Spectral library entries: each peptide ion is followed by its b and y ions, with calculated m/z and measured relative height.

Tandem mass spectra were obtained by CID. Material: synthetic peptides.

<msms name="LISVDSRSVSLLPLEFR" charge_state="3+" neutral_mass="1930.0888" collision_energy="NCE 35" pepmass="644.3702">
<peakList>
<pt Mz="226.119" y="1.3" ann="y3++"/>
<pt Mz="227.175" y="6.5" ann="b2"/>
<pt Mz="314.207" y="3.0" ann="b3"/>
<pt Mz="322.187" y="2.3" ann="y2"/>
<pt Mz="331.187" y="13.5" ann="y5++"/>
<pt Mz="386.222" y="0.8" ann="b7++"/>
<pt Mz="387.729" y="4.6" ann="y6++"/>
<pt Mz="413.276" y="2.7" ann="b4"/>
<pt Mz="429.738" y="2.6" ann="b8++"/>
<pt Mz="444.271" y="2.7" ann="y7++"/>
<pt Mz="451.230" y="3.1" ann="y3"/>
<pt Mz="479.272" y="6.8" ann="b9++"/>
<pt Mz="522.788" y="6.7" ann="b10++"/>
<pt Mz="528.303" y="4.5" ann="b5"/>
<pt Mz="537.321" y="2.3" ann="y9++"/>
<pt Mz="564.314" y="7.6" ann="y4"/>
<pt Mz="579.330" y="39.5" ann="b11++"/>
<pt Mz="580.837" y="14.1" ann="y10++"/>
<pt Mz="615.335" y="6.3" ann="b6"/>
<pt Mz="635.872" y="75.6" ann="b12++"/>
<pt Mz="658.888" y="4.0" ann="y11++"/>
<pt Mz="661.367" y="100.0" ann="y5"/>
<pt Mz="684.398" y="4.3" ann="b13++"/>
<pt Mz="702.404" y="4.6" ann="y12++"/>
<pt Mz="759.917" y="8.0" ann="y13++"/>
<pt Mz="771.436" y="2.6" ann="b7"/>
<pt Mz="774.451" y="11.4" ann="y6"/>
<pt Mz="805.462" y="3.9" ann="b15++"/>
<pt Mz="809.452" y="6.7" ann="y14++"/>
<pt Mz="852.968" y="71.0" ann="y15++"/>
<pt Mz="858.468" y="2.7" ann="b8"/>
<pt Mz="878.996" y="1.1" ann="b16++"/>
<pt Mz="887.535" y="3.7" ann="y7"/>
<pt Mz="909.510" y="3.8" ann="y16++"/>
<pt Mz="957.536" y="2.4" ann="b9"/>
<pt Mz="974.567" y="7.5" ann="y8"/>
<pt Mz="1044.568" y="4.0" ann="b10"/>
<pt Mz="1073.635" y="0.5" ann="y9"/>
<pt Mz="1157.652" y="4.8" ann="b11"/>
<pt Mz="1160.667" y="1.3" ann="y10"/>
<pt Mz="1270.737" y="4.8" ann="b12"/>
<pt Mz="1316.769" y="0.2" ann="y11"/>
<pt Mz="1367.789" y="0.1" ann="b13"/>
<pt Mz="1480.873" y="0.2" ann="b14"/>
</peakList>
</msms>

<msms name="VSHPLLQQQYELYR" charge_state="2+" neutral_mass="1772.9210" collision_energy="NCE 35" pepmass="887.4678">
<peakList>
<pt Mz="324.167" y="16.3" ann="b3"/>
<pt Mz="338.182" y="4.8" ann="y2"/>
<pt Mz="388.227" y="1.3" ann="b7++"/>
<pt Mz="421.219" y="1.5" ann="b4"/>
<pt Mz="451.266" y="10.6" ann="y3"/>
<pt Mz="452.256" y="4.4" ann="b8++"/>
<pt Mz="500.248" y="0.8" ann="y7++"/>
<pt Mz="516.285" y="3.2" ann="b9++"/>
<pt Mz="534.303" y="7.6" ann="b5"/>
<pt Mz="564.278" y="0.9" ann="y8++"/>
<pt Mz="580.309" y="7.6" ann="y4"/>
<pt Mz="620.820" y="2.0" ann="y9++"/>
<pt Mz="647.388" y="15.2" ann="b6"/>
<pt Mz="662.338" y="1.2" ann="b11++"/>
<pt Mz="677.362" y="2.3" ann="y10++"/>
<pt Mz="725.888" y="62.9" ann="y11++"/>
<pt Mz="743.372" y="13.6" ann="y5"/>
<pt Mz="775.446" y="9.8" ann="b7"/>
<pt Mz="794.418" y="53.6" ann="y12++"/>
<pt Mz="800.412" y="2.2" ann="b13++"/>
<pt Mz="837.934" y="8.6" ann="y13++"/>
<pt Mz="871.431" y="13.7" ann="y6"/>
<pt Mz="903.505" y="4.5" ann="b8"/>
<pt Mz="999.489" y="20.6" ann="y7"/>
<pt Mz="1031.563" y="7.2" ann="b9"/>
<pt Mz="1127.548" y="30.3" ann="y8"/>
<pt Mz="1194.627" y="5.6" ann="b10"/>
<pt Mz="1240.632" y="24.9" ann="y9"/>
<pt Mz="1323.669" y="6.5" ann="b11"/>
<pt Mz="1353.716" y="13.6" ann="y10"/>
<pt Mz="1436.753" y="5.9" ann="b12"/>
<pt Mz="1450.769" y="100.0" ann="y11"/>
<pt Mz="1587.828" y="0.7" ann="y12"/>
<pt Mz="1599.817" y="6.7" ann="b13"/>
</peakList>
</msms>

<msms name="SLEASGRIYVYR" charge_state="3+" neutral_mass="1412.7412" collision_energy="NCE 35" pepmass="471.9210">
<peakList>
<pt Mz="175.119" y="0.3" ann="y1"/>
<pt Mz="201.123" y="9.4" ann="b2"/>
<pt Mz="219.129" y="0.1" ann="y3++"/>
<pt Mz="300.661" y="0.5" ann="y4++"/>
<pt Mz="330.166" y="3.2" ann="b3"/>
<pt Mz="338.182" y="0.7" ann="y2"/>
<pt Mz="351.182" y="1.4" ann="b7++"/>
<pt Mz="357.203" y="2.3" ann="y5++"/>
<pt Mz="401.203" y="1.5" ann="b4"/>
<pt Mz="407.725" y="2.1" ann="b8++"/>
<pt Mz="435.253" y="0.8" ann="y6++"/>
<pt Mz="437.251" y="13.4" ann="y3"/>
<pt Mz="463.764" y="11.5" ann="y7++"/>
<pt Mz="488.235" y="3.1" ann="b5"/>
<pt Mz="489.256" y="1.4" ann="b9++"/>
<pt Mz="507.280" y="7.9" ann="y8++"/>
<pt Mz="542.799" y="13.9" ann="y9++"/>
<pt Mz="600.314" y="2.5" ann="y4"/>
<pt Mz="607.320" y="100.0" ann="y10++"/>
<pt Mz="620.322" y="0.6" ann="b11++"/>
<pt Mz="701.358" y="0.9" ann="b7"/>
<pt Mz="713.398" y="0.8" ann="y5"/>
<pt Mz="814.442" y="0.8" ann="b8"/>
<pt Mz="926.521" y="0.4" ann="y7"/>
<pt Mz="1076.573" y="0.1" ann="b10"/>
</peakList>
</msms>

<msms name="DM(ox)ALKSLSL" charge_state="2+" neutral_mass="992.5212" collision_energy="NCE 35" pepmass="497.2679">
<peakList>
<pt Mz="219.134" y="52.4" ann="y2"/>
<pt Mz="263.070" y="49.3" ann="b2"/>
<pt Mz="274.176" y="0.3" ann="y5++"/>
<pt Mz="288.147" y="2.3" ann="b5++"/>
<pt Mz="332.218" y="8.8" ann="y3"/>
<pt Mz="334.107" y="42.1" ann="b3"/>
<pt Mz="366.237" y="3.0" ann="y7++"/>
<pt Mz="388.205" y="2.5" ann="b7++"/>
<pt Mz="419.250" y="23.2" ann="y4"/>
<pt Mz="431.721" y="28.6" ann="b8++"/>
<pt Mz="439.754" y="10.0" ann="y8++"/>
<pt Mz="447.191" y="41.8" ann="b4"/>
<pt Mz="547.345" y="57.6" ann="y5"/>
<pt Mz="575.286" y="5.5" ann="b5"/>
<pt Mz="660.429" y="40.1" ann="y6"/>
<pt Mz="662.318" y="4.6" ann="b6"/>
<pt Mz="731.466" y="100.0" ann="y7"/>
<pt Mz="775.402" y="68.3" ann="b7"/>
<pt Mz="862.434" y="51.3" ann="b8"/>
</peakList>
</msms>

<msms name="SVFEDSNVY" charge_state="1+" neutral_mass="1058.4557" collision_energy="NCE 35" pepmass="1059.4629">
<peakList>
<pt Mz="334.176" y="0.2" ann="b3"/>
<pt Mz="395.193" y="0.1" ann="y3"/>
<pt Mz="463.219" y="0.8" ann="b4"/>
<pt Mz="482.225" y="0.7" ann="y4"/>
<pt Mz="578.246" y="2.9" ann="b5"/>
<pt Mz="597.251" y="0.7" ann="y5"/>
<pt Mz="665.278" y="2.4" ann="b6"/>
<pt Mz="726.294" y="2.9" ann="y6"/>
<pt Mz="779.321" y="7.4" ann="b7"/>
<pt Mz="873.362" y="4.6" ann="y7"/>
<pt Mz="878.389" y="100.0" ann="b8"/>
</peakList>
</msms>